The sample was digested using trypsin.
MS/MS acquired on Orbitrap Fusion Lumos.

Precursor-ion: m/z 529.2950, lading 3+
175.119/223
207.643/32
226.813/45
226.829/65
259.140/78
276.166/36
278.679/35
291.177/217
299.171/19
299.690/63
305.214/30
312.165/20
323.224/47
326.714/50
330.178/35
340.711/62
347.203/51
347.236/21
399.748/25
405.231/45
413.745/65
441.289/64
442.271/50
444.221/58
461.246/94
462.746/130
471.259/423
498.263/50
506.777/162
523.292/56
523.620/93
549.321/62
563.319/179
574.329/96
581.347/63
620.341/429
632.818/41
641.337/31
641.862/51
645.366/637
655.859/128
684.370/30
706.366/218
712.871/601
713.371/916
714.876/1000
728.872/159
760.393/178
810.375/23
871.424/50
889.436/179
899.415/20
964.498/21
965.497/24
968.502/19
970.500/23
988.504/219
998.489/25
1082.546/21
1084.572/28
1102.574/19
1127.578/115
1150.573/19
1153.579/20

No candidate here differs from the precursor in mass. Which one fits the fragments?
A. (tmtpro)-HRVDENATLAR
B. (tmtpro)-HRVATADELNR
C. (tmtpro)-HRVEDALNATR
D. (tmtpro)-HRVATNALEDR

C, namely (tmtpro)-HRVEDALNATR. Matched b and y ion counts: 7 for A, 5 for B, 17 for C and 5 for D.

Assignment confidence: very high
Peak labels: 175.119 y1, 259.140 y2-NH3, 276.166 y2, 291.177 b2-NH3²⁺, 299.171 internal ALN, 299.690 b2²⁺, 305.214 cleaved tag, 330.178 y3-NH3, 340.711 b3-NH3²⁺, 347.203 y3, 405.231 b4-NH3²⁺, 413.745 b4²⁺, 442.271 b1, 444.221 y4-NH3, 461.246 y4, 462.746 b5-NH3²⁺, 471.259 b5²⁺, 498.263 b6-NH3²⁺, 506.777 b6²⁺, 523.292 parent-H2O³⁺, 523.620 parent-NH3³⁺, 563.319 b7²⁺, 574.329 y5, 581.347 b2-NH3, 620.341 b8²⁺, 645.366 y6, 655.859 b9²⁺, 760.393 y7, 871.424 y8-H2O, 889.436 y8, 970.500 y9-H2O, 988.504 y9, 1127.578 y10-NH3